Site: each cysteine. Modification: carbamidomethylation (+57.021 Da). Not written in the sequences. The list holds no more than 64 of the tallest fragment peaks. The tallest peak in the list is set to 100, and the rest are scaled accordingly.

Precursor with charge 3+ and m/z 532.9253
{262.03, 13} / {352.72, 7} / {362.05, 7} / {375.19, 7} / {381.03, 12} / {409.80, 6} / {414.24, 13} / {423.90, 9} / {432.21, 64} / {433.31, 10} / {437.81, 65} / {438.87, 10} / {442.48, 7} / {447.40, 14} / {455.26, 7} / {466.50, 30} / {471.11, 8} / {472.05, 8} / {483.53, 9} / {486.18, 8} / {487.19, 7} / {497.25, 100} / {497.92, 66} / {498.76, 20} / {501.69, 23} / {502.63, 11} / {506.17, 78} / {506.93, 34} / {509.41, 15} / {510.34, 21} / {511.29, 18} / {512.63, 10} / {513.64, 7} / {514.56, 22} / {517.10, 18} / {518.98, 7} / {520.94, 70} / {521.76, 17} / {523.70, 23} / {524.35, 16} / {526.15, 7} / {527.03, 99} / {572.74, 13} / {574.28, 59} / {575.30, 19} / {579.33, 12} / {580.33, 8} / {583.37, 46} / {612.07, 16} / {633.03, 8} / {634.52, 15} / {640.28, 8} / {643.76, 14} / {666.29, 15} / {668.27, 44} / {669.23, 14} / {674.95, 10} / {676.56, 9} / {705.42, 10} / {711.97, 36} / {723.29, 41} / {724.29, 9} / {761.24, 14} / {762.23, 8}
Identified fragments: 262.03 [y2]; 375.19 [y3]; 432.21 [y4]; 579.33 [y5]; 666.29 [y6]; 723.29 [y7]; 362.05 [y7 2+]; 447.40 [y9 2+]; 352.72 [b6 2+]; 761.24 [b7]; 437.81 [b8 2+]; 466.50 [b9 2+]; 583.37 [b11 2+]; 612.07 [b12 2+]; 668.27 [b13 2+]; 711.97 [b14 2+]; 414.24 [y4-H2O]; 409.80 [y8-H2O 2+]; 455.26 [b4-H2O]; 526.15 [b5-H2O]; 433.31 [y4 M+1]; 724.29 [y7 M+1]; 762.23 [b7 M+1]
What it could be:
1. HTAYACGLGSFGLSR (almost certain)
Modified residues: only the fixed ones
Molecular formula: C69H105N21O21S
Theoretical neutral mass: 1595.7515 Da
Error: +1.6 ppm
Matched intensity: 34%
Bond coverage: 9 of 14
Measured neutral mass: 1595.754 Da
Order not fixed by the main ion series: H1-C6

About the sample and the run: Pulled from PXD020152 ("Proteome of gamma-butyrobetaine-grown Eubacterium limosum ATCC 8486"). Source species: Eubacterium limosum. Conditions of this sample: strain: ATCC 8486; genome: CP019962.1; material: cells; treatment: gamma-butyrobetaine as growth substrate; dose: 50 mM; medium: defined anaerobic low salt medium. Digested with trypsin. Acquisition instrument: Orbitrap Fusion. Fragment masses are of low resolution, good to about 0.5 m/z.